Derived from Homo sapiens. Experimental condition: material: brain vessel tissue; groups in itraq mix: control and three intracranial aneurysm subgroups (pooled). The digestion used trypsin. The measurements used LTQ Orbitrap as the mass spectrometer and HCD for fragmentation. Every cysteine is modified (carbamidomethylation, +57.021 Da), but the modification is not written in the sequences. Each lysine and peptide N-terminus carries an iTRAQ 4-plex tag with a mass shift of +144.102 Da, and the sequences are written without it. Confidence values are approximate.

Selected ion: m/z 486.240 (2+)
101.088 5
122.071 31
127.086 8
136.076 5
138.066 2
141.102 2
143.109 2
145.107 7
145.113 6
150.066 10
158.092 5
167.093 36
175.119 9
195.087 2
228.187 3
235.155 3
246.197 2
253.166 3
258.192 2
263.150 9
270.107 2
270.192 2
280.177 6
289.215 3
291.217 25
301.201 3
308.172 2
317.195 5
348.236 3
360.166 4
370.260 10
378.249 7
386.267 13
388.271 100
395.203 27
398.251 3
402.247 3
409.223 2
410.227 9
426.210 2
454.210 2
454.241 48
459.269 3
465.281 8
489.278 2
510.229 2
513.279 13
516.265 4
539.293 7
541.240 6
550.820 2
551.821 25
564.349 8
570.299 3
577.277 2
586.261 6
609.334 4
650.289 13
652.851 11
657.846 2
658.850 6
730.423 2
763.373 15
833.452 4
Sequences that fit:
- LGM[Oxidation]DGYR [90%]
Molecular formula: C38[13C]3H66N11[15N]O13S | Theoretical neutral mass: 970.4664 Da | Explained intensity: 23% | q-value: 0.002 | Source protein: Lysozyme C (LYZ, P61626) | Position in protein: 33-39 | Taxon: Homo sapiens | Observed mass: 970.465 Da | Order not fixed by the main ion series: G2-M3, G5-Y6
Peak identities: imm(Y) (136.076), y1-NH3+ (158.092), y1+ (175.119), b1+ (258.192), y3+ (395.203), b3-CH4SO+ (398.251), p-CH4SO++ (454.241), y4+ (510.229), b4-CH4SO+ (513.279), b5-CH4SO+ (570.299), b4+ (577.277), y6-CH4SO+ (650.289)